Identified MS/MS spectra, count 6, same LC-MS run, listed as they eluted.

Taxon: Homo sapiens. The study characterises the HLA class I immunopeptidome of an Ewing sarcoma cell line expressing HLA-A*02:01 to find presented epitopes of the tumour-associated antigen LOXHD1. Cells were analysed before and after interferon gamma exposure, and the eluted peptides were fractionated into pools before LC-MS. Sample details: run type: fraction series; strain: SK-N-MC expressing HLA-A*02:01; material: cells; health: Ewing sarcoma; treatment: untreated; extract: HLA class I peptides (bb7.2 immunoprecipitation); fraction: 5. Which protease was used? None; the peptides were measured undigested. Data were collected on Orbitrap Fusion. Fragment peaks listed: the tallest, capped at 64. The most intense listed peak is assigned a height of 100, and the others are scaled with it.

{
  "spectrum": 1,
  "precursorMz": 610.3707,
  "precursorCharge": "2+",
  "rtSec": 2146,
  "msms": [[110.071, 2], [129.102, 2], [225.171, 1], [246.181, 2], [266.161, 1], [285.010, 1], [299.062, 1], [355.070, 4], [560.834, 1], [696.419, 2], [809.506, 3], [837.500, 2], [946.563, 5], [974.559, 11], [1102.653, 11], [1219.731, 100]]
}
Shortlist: {"RIYKYIHKV": "high, 90%"}
Matched peaks: {"110.071": "immonium H", "246.181": "y2", "809.506": "a6", "837.500": "b6", "946.563": "a7", "974.559": "b7", "1102.653": "b8", "1219.731": "precursor"}

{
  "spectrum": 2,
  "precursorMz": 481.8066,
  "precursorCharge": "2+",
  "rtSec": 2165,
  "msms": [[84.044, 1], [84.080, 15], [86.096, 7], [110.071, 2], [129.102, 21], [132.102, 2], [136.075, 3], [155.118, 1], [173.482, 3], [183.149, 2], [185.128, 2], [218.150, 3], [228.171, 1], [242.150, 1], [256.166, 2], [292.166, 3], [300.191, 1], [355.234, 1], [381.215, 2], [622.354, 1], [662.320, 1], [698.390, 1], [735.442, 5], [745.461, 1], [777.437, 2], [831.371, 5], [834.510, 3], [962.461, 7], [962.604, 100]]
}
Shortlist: {"KVLAAVYKA": "high, 90%"}
Matched peaks: {"84.080": "immonium K-NH3", "86.096": "immonium L/I", "136.075": "immonium Y", "218.150": "y2", "228.171": "b2", "381.215": "y3", "622.354": "y6", "735.442": "y7", "745.461": "b7", "834.510": "y8", "962.604": "precursor"}

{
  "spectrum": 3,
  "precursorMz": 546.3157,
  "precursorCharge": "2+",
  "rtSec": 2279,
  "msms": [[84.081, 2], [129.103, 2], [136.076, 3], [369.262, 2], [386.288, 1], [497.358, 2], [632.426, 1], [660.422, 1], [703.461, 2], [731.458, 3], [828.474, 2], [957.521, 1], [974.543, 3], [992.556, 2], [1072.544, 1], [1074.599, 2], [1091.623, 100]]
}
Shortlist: {"RVLKYANEV": "high, 90%"}
Matched peaks: {"84.081": "immonium K-NH3", "136.076": "immonium Y", "369.262": "b3", "497.358": "b4", "632.426": "a5", "660.422": "b5", "703.461": "a6", "731.458": "b6", "828.474": "b7-NH3", "957.521": "b8-NH3", "974.543": "b8", "1091.623": "precursor"}

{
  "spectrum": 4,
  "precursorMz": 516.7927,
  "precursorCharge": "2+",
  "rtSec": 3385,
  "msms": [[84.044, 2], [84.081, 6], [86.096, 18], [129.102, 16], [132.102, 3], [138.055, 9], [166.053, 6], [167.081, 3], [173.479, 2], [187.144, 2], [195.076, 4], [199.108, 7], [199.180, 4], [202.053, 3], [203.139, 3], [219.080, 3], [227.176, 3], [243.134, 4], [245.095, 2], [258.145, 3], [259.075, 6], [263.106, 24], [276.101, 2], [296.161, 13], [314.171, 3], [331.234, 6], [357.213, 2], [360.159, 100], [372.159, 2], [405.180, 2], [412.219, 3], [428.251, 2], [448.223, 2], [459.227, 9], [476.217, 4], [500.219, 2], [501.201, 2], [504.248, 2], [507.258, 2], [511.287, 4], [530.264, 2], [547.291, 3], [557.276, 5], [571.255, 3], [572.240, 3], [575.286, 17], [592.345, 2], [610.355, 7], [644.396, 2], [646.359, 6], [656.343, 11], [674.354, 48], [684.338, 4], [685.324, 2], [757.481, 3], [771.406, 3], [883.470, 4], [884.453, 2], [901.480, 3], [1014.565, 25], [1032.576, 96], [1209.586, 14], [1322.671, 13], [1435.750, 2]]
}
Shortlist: {"QM[Oxidation]LEAIKAL": "high, 90%"}
Matched peaks: {"84.044": "immonium E-H2O", "84.081": "immonium K-NH3", "86.096": "immonium L/I", "132.102": "y1", "203.139": "y2", "259.075": "b2-NH3", "276.101": "b2", "331.234": "y3", "372.159": "b3-NH3", "500.219": "b4-H2O", "501.201": "b4-NH3", "571.255": "b5-H2O", "572.240": "b5-NH3", "644.396": "y6", "684.338": "b6-H2O", "685.324": "b6-NH3", "757.481": "y7", "883.470": "b8-H2O", "884.453": "b8-NH3", "901.480": "b8", "1032.576": "precursor"}

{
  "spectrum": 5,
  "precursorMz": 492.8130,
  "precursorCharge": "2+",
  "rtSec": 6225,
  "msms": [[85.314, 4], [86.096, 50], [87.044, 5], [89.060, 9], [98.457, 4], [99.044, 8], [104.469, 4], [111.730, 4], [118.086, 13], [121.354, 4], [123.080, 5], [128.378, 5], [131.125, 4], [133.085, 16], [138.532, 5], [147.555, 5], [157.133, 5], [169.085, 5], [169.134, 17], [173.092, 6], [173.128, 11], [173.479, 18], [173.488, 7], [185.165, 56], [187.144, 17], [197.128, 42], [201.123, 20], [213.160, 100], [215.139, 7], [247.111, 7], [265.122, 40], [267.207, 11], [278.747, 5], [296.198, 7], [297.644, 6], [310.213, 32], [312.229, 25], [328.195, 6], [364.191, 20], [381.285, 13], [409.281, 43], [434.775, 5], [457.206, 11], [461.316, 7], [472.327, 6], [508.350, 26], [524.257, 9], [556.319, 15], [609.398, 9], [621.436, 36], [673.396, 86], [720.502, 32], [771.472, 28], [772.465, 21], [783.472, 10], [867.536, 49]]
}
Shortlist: {"VLVPVLVM[Oxidation]V": "very high, 98%"}
Matched peaks: {"86.096": "immonium L/I", "118.086": "y1", "169.134": "int VP-CO", "185.165": "a2", "197.128": "int VP", "201.123": "y2-CH4SO", "213.160": "b2", "247.111": "y2-H2O", "265.122": "y2", "296.198": "int VPV", "310.213": "int LVP", "312.229": "b3", "364.191": "y3", "381.285": "a4", "409.281": "b4", "508.350": "b5", "556.319": "int PVLVM[Oxidation]", "609.398": "y6-CH4SO", "621.436": "b6", "673.396": "y6", "720.502": "b7", "772.465": "y7", "867.536": "b8"}

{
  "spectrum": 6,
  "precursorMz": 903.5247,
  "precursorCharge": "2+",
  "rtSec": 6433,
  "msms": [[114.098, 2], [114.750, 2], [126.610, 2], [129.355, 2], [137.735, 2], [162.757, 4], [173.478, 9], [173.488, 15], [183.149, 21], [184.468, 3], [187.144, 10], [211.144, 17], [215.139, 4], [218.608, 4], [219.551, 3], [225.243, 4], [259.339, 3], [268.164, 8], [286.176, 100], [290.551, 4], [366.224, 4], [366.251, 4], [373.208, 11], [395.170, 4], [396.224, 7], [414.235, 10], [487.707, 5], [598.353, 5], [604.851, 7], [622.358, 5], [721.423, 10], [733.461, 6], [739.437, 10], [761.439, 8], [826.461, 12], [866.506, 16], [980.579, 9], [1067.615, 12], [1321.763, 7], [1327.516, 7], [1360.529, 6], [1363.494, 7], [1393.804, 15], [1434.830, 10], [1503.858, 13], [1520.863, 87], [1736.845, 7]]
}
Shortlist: {"TLGTPGLVSPALTLAQPLG": "high, 90%"}
Matched peaks: {"183.149": "int PL-CO", "187.144": "a2", "211.144": "int PL", "215.139": "b2", "268.164": "y3-H2O", "286.176": "y3", "373.208": "b4", "396.224": "y4-H2O", "414.235": "y4", "598.353": "y6", "622.358": "b7-H2O", "721.423": "b8-H2O", "739.437": "b8", "826.461": "b9", "866.506": "y9-NH3", "980.579": "y10", "1067.615": "y11", "1321.763": "b14", "1503.858": "b16-NH3", "1520.863": "b16"}